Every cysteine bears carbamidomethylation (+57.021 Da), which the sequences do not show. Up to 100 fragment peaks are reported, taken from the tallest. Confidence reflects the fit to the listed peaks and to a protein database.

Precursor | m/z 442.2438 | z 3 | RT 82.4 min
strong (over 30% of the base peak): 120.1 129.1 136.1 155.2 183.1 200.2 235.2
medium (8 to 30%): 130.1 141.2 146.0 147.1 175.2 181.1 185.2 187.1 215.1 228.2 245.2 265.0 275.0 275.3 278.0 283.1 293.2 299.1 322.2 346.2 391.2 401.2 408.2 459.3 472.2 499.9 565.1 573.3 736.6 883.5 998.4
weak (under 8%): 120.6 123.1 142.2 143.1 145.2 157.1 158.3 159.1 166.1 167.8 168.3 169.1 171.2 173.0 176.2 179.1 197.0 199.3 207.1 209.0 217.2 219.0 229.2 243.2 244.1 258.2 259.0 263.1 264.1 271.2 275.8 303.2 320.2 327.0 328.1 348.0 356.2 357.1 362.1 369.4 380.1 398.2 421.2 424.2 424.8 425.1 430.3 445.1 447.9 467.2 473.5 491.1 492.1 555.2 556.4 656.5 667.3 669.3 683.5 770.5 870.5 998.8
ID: NIVDFYNLAKK
Estimated probability: 0.99
PTMs: none | Chemical formula: C62H97N15O17 | Theoretical neutral mass: 1323.7187 Da | Precursor mass error: -6.9 ppm | Matched intensity: 39% | Protein: H(+)-transporting two-sector ATPase (AB1Y20_014614, A0AB34IDL3) | Position in protein: 529-539 | Organism: Prymnesium parvum
Annotated peaks:
| m/z | ion |
|---|---|
| 120.1 | immonium F |
| 129.1 | y1-H2O |
| 136.1 | immonium Y |
| 147.1 | y1 |
| 200.2 | a2 |
| 228.2 | b2 |
| 275.3 | y2 |
| 299.1 | a3 |
| 346.2 | y3 |
| 459.3 | y4 |
| 499.9 | y8++ |
| 573.3 | y5 |
| 736.6 | y6 |
| 883.5 | y7 |
| 998.4 | y8 |

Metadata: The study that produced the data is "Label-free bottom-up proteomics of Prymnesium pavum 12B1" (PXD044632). The sample under study is from Prymnesium parvum. The sample: strain: 12B1; material: lyophilized cell pellet; extract: tryptic peptides (urea/SDS lysate). Proteolysis was carried out with trypsin. The mass spectrometer used was Orbitrap Fusion, with HCD as the fragmentation method. MS2 resolution: low (0.5 m/z tolerance).